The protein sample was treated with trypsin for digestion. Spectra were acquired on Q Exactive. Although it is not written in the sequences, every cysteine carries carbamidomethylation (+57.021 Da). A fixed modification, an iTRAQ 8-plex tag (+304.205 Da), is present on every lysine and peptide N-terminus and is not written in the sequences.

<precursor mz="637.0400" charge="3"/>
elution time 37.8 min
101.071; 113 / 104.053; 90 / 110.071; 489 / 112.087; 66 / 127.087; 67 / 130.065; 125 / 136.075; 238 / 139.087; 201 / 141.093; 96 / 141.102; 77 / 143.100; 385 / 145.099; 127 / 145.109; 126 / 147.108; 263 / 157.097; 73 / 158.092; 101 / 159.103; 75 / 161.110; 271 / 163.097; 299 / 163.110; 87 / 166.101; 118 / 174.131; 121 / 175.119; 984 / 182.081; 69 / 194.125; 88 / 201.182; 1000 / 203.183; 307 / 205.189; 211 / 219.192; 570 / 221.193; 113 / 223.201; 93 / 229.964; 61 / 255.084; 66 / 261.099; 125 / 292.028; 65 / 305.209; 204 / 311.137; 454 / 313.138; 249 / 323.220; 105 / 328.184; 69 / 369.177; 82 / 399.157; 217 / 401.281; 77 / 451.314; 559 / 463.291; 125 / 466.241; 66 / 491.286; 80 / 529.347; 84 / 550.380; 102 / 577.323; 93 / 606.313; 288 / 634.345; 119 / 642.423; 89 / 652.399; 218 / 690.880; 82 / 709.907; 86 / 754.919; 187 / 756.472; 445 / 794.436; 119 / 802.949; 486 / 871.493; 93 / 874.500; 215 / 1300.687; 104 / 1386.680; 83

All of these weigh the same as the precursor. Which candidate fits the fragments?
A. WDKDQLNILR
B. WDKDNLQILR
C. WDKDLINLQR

B = WDKDNLQILR. Matched b and y fragment ions: 10 for A, 14 for B and 8 for C.

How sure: 0.99
Fragment ions:
m/z 175.119: y1
m/z 401.281: y3
m/z 529.347: y4
m/z 642.423: y5
m/z 756.472: y6
m/z 871.493: y7
m/z 652.399: y8^2
m/z 709.907: y9^2
m/z 491.286: b1
m/z 606.313: b2
m/z 577.323: b4^2
m/z 634.345: b5^2
m/z 690.880: b6^2
m/z 754.919: b7^2
m/z 158.092: y1-17
m/z 802.949: b8-17^2
m/z 463.291: a1
m/z 101.071: Imm-Q
m/z 112.087: Imm-R-17
m/z 305.209: intact tag